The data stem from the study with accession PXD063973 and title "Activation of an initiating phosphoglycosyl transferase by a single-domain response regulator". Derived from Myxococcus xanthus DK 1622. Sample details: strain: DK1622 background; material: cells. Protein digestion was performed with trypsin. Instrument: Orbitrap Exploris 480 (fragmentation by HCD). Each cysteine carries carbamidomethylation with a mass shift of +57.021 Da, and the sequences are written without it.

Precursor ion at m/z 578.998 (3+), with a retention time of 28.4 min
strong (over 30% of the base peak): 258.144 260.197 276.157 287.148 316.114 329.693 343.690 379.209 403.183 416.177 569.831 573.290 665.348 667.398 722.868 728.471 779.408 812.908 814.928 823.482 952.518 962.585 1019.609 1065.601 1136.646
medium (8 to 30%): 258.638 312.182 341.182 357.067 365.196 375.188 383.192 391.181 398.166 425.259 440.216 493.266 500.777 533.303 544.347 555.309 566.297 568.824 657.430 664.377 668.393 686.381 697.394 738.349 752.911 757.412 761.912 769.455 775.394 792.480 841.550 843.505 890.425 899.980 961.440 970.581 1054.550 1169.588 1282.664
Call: VLETGVALEGVEIIHR, 99%
Modifications: none
Elemental formula: C77H131N21O24
Calculated mass: 1733.9676 Da
Matched intensity: 18%
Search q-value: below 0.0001
Protein's organism: Myxococcus xanthus
Residues the ladder does not order: V1-L2, T4-V6, G10-V11, E12-I13, H15-R16
Annotation:
312.182  y2 +HR
425.259  y3 +I
667.398  y5 +EI
823.482  y7 +GV
952.518  y8 +E
1065.601  y9 +L
533.303  y9^2+
1136.646  y10 +A
568.824  y10^2+
697.394  y13^2+ +TGV
761.912  y14^2+ +E
752.911  y14-H2O^2+
Another precursor seems to contribute: HGAHLGIALDGDADRLIVVDEK, charge 4, m/z 579.31; its peaks: y2 276.157, y3 391.181, b4 403.183, b6 573.290, b8 757.412